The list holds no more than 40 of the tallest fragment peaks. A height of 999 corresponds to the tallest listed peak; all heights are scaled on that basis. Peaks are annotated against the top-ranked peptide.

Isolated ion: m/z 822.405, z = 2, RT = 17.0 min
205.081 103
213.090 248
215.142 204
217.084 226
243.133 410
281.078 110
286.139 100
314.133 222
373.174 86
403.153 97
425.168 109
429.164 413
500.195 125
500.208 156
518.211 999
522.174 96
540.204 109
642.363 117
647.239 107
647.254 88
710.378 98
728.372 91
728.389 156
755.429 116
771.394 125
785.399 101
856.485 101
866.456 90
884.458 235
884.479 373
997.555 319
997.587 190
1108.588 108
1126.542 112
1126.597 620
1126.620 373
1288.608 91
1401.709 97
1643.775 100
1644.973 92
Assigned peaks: y2 = 205.081, a2 = 215.142, int(DT) = 217.084, b2 = 243.133, int(EGV) = 286.139, int(PDT) = 314.133, int(DKE) = 373.174, y4-H2O = 403.153, int(PDTD) = 429.164, y5-H2O = 500.195, y5 = 518.211, y6 = 647.254, b6-H2O = 710.378, b6 = 728.389, b7 = 785.399, b8-H2O = 866.456, b8 = 884.479, b9 = 997.555, b10-H2O = 1108.588, b10 = 1126.597, y12 = 1288.608
Top hit: LEIDKEGVIEPDTDA (99%)
Modified residues: none
Calculated mass: 1642.7938 Da
Intensity explained: 65%
Bonds covered: 8 of 14
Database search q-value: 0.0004

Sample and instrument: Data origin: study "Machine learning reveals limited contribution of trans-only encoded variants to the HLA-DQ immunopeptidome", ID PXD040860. The analysed material came from Homo sapiens. The sample: run type: fraction series; strain: IHW09090; material: HLA-homozygous B lymphoblastoid cells; medium: RPMI with 15% fetal bovine serum and sodium pyruvate; extract: HLA-DQ-bound peptides (SPVL3 antibody affinity eluate); fraction: RP-HPLC fraction 20. The workflow contained no protease digestion step. Note that the instrument was TripleTOF 5600.